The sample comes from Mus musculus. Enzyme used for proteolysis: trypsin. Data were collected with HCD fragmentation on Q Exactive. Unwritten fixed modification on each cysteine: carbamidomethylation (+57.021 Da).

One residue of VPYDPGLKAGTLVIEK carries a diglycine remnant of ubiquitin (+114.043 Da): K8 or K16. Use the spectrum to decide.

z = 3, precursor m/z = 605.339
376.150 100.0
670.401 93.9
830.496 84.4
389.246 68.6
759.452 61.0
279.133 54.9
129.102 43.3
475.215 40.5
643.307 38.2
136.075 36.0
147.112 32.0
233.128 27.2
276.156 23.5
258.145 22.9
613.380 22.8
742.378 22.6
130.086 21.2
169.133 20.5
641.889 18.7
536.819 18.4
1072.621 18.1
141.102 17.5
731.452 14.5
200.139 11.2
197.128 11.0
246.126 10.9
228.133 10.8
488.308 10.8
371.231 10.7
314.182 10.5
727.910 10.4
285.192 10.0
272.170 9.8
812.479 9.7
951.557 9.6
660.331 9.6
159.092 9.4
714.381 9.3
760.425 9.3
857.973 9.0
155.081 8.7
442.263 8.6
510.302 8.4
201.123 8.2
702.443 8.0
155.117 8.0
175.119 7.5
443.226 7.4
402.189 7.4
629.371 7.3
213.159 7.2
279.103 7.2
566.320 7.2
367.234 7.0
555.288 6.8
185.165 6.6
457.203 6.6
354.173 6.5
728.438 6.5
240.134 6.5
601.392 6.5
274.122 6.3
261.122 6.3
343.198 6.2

K8 bears the modification, and the peptide is VPYDPGLK(gg)AGTLVIEK. y3+ at 389.246, y7+ at 759.452 and y8+ at 830.496 will fit K8 but will not fit K16.

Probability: 0.99
Annotation: {"376.150": "internal PYD", "670.401": "y12++", "830.496": "y8+", "389.246": "y3+", "759.452": "y7+", "129.102": "y1-H2O+", "475.215": "b4+", "643.307": "internal PYDPGL", "136.075": "imm(Y)", "147.112": "y1+", "233.128": "internal PY-CO", "276.156": "y2+", "258.145": "y2-H2O+", "742.378": "b7+", "130.086": "y1-NH3+", "169.133": "a2+", "536.819": "y9++", "1072.621": "y9+", "197.128": "b2+", "488.308": "y4+", "371.231": "y3-H2O+", "314.182": "internal K(gg)A", "727.910": "y13++", "812.479": "y8-H2O+", "714.381": "a7+", "857.973": "y15++", "155.081": "internal PG", "510.302": "internal PGLK(gg)", "702.443": "y6+", "213.159": "internal LV", "185.165": "internal LV-CO", "457.203": "b4-H2O+", "601.392": "y5+", "261.122": "internal PY", "343.198": "internal AGTL"}